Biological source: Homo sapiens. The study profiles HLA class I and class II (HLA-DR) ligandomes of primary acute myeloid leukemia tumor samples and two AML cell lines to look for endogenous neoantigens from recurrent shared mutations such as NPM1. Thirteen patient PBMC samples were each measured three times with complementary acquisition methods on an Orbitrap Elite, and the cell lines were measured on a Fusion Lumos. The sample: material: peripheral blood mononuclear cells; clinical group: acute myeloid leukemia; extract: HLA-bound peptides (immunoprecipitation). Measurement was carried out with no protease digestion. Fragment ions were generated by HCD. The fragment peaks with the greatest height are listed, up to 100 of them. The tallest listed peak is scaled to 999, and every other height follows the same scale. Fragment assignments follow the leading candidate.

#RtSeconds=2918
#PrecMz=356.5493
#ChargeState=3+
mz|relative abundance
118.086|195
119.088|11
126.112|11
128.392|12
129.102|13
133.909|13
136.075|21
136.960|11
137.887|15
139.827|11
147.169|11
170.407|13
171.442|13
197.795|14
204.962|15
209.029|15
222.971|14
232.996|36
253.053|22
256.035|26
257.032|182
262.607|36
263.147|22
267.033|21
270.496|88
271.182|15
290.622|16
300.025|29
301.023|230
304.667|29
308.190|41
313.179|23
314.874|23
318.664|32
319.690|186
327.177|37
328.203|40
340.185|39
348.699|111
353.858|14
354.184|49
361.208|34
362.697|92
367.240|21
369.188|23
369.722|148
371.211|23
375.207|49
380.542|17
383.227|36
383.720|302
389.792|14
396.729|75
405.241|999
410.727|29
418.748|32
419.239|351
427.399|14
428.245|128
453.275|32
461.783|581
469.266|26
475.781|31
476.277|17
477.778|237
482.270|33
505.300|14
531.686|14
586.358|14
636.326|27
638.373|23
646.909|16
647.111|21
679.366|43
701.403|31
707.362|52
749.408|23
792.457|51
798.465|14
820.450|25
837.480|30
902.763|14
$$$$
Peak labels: y1 +V 118.086, y6 701.403, y8++ +PR 477.778, b3 +LPR 367.240, b4 +D 482.270, b5 +R 638.373, b5++ 319.690, b6++ +Q 383.720, b7++ +A 419.239, b8++ +L 475.781, y8-NH3++ 469.266, b6-NH3 749.408, b6-NH3++ 375.207, b7-NH3 820.450, b7-NH3++ 410.727, int. PRD 369.188, y1 13C 119.088
Ranking:
- LPRDRQALV - 99%
Molecular formula: C46H82N16O13 | Observed mass: 1066.626 Da